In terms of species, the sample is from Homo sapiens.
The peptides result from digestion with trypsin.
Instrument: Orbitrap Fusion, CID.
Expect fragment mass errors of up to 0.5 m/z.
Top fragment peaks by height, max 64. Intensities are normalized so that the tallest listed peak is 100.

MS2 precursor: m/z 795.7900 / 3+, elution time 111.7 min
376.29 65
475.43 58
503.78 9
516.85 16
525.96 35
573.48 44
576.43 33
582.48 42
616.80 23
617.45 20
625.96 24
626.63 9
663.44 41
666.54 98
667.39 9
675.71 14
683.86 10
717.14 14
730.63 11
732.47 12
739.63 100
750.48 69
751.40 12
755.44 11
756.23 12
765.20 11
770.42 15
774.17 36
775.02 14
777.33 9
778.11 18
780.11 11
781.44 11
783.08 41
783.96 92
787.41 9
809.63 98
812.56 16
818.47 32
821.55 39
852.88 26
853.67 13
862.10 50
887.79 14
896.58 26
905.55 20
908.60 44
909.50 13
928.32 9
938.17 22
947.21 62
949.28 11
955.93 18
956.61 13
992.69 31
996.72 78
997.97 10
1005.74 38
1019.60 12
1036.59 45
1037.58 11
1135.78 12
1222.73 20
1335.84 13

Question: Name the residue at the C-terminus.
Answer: Lysine, written K.

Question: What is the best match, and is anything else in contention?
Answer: [TMT6plex]-IMPIQHTLSVQSASSTVK[TMT6plex]
Estimated confidence: almost certain, 99%

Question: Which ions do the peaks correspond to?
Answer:
* 376.29 = y1
* 475.43 = y2
* 525.96 = b7^2
* 576.43 = y3
* 582.48 = b8^2
* 625.96 = b9^2
* 663.44 = y4
* 666.54 = b10-18^2 or b4-18
* 675.71 = b10^2
* 730.63 = b11-18^2
* 732.47 = y5-18
* 739.63 = b11^2
* 750.48 = y5
* 751.40 = y5 M+1
* 783.08 = b12^2
* 787.41 = y13^2
* 809.63 = b13-18^2
* 812.56 = b5
* 818.47 = b13^2
* 821.55 = y6
* 862.10 = b14^2
* 896.58 = b15-18^2
* 905.55 = b15^2
* 908.60 = y7
* 909.50 = y7 M+1
* 947.21 = b16-18^2
* 996.72 = b17-18^2
* 1005.74 = b17^2
* 1019.60 = y8-17
* 1036.59 = y8
* 1037.58 = y8 M+1
* 1135.78 = y9
* 1222.73 = y10
* 1335.84 = y11

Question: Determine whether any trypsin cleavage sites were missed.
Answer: No site was missed.